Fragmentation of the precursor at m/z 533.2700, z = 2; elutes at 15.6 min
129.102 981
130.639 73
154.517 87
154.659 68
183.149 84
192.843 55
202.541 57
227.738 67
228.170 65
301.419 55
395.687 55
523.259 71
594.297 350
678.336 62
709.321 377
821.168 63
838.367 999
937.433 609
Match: KVEDAYQGR (confidence 0.99)
PTMs: none
Bond coverage: 5 of 8
Peak identities: {"523.259": "y4", "594.297": "y5", "709.321": "y6", "838.367": "y7", "937.433": "y8", "228.170": "b2"}

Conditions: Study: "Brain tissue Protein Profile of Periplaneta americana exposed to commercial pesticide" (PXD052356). The sample was prepared from Periplaneta americana. The sample: material: brain tissue; treatment: commercial pesticide (Laxman Rekha). The peptides result from digestion with trypsin. For these measurements the instrument was Q Exactive and fragmentation was done by HCD.